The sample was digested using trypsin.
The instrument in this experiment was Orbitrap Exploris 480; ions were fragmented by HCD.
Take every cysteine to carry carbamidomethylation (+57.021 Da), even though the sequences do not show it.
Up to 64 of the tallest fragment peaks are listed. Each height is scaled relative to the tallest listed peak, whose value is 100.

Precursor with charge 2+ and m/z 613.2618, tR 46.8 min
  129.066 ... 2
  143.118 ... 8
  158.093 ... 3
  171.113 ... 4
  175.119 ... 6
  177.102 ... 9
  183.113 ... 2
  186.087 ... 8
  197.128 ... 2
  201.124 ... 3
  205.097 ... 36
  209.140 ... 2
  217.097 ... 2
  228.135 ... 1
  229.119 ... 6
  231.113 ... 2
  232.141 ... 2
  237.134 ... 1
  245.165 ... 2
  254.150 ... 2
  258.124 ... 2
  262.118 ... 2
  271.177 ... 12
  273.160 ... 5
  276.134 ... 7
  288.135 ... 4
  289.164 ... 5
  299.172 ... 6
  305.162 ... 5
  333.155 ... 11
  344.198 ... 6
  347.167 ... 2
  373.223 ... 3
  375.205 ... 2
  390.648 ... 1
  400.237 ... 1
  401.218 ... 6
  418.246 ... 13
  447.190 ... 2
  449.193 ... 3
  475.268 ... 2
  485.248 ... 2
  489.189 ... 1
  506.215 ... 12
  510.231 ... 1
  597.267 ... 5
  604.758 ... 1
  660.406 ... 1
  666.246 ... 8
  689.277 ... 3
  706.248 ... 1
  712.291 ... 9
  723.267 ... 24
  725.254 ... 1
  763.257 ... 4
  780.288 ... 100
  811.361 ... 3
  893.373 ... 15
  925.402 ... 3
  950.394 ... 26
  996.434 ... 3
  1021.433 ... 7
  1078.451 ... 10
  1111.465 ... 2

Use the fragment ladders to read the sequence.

The precursor appears at m/z 613.2618 with charge 2+; its neutral mass is 1224.509 Da.

y ladder, starting at 19.018 for water plus a proton, read from the C-terminus:
y1 175.119: +156.101 = R
y2 232.141: +57.022 = G
y3 289.164: +57.023 = G
y4 449.193: +160.029 = C(+57.02)
y5 506.215: +57.022 = G
y6 666.246: +160.031 = C(+57.02)
y7 723.267: +57.021 = G
y8 780.288: +57.021 = G
y9 893.373: +113.085 = L/I
y10 950.394: +57.021 = G
y11 1021.433: +71.039 = A
y12 1078.451: +57.018 = G
From the final y ion to the whole peptide (MH+): 147.07 = F

b ions in order from the N-terminus, measured from a proton (1.007):
b2 205.097: +204.090 = tentatively F + G, order unknown
b3 276.134: +71.037 = A
b4 333.155: +57.021 = G

It matches FGAGLGGCGCGGR, which is 1224.513 Da by calculation. Note that the steps do not separate L from I.

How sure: 99%
Peak labels:
mz,ion
129.066,int GA
143.118,int GL-28
158.093,y1-17
171.113,int GL
175.119,y1
177.102,a2
186.087,int GAG
205.097,b2
228.135,int GLG
232.141,y2
258.124,b3-18
276.134,b3
289.164,y3
299.172,int GAGL
305.162,a4
333.155,b4
390.648,y8^2
447.190,y9^2
449.193,y4
485.248,b6-18
489.189,y5-17
506.215,y5
666.246,y6
723.267,y7
763.257,y8-17
780.288,y8
893.373,y9
950.394,y10
1021.433,y11
1078.451,y12
Another precursor seems to contribute: LDANVDSYGDR/2 at m/z 612.78, with b2 229.119, y3 347.167, y4 510.231, y5 597.267, y6 712.291, y7 811.361, y8 925.402, y9 996.434, y10 1111.465